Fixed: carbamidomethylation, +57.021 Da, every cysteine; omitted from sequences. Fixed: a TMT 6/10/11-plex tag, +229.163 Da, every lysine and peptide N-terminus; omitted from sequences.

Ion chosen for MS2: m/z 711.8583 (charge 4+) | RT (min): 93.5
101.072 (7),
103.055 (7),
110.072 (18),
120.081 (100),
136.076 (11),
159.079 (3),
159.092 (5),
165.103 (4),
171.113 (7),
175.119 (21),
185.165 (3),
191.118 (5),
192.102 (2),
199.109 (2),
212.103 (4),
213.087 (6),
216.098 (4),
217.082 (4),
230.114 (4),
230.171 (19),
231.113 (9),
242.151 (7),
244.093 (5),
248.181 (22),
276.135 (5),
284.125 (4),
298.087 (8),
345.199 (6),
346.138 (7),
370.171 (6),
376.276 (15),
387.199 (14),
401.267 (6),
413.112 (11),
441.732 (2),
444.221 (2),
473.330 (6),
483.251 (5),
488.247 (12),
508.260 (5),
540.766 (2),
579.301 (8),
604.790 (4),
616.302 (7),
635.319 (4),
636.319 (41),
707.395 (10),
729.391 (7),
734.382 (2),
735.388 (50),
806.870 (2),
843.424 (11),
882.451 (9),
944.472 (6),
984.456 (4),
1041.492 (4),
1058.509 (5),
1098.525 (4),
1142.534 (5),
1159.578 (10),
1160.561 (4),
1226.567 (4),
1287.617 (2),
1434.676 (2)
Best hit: DYAGVFTDAGLAFQTNTNLQTPDR - 0.99
Formula: C122[13C]4H191N32[15N]O42
Calculated mass: 2843.3929 Da
Explained intensity: 73%
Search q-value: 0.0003
Protein's organism: Felis catus
Observed mass: 2843.404 Da
Residues the ladder does not order: T7-D8, A9-G10, L11-A12, P22-D23
Matched peaks:
m/z 101.072: imm(Q)
m/z 120.081: imm(F)
m/z 136.076: imm(Y)
m/z 171.113: int GL
m/z 175.119: y1+
m/z 199.109: int TP
m/z 212.103: int QT-H2O
m/z 213.087: int PD
m/z 216.098: int TN
m/z 217.082: int TD
m/z 230.114: int QT
m/z 230.171: tag ion
m/z 242.151: int LQ
m/z 244.093: int DAG
m/z 276.135: int FQ
m/z 345.199: b1+
m/z 370.171: y3-NH3+
m/z 387.199: y3+
m/z 488.247: y4+
m/z 508.260: b2+
m/z 579.301: b3+
m/z 616.302: y5+
m/z 635.319: y11-H2O++
m/z 636.319: b4+
m/z 707.395: a5+
m/z 729.391: y6+
m/z 735.388: b5+
m/z 843.424: y7+
m/z 882.451: b6+
m/z 944.472: y8+
m/z 1041.492: y9-NH3+
m/z 1058.509: y9+
m/z 1098.525: b8+
m/z 1142.534: y10-NH3+
m/z 1159.578: y10+
m/z 1160.561: y22-NH3++
m/z 1226.567: b10+
m/z 1287.617: y11+
m/z 1434.676: y12+

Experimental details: Organism(s): Felis catus. Digestion: trypsin. MS used: Q Exactive.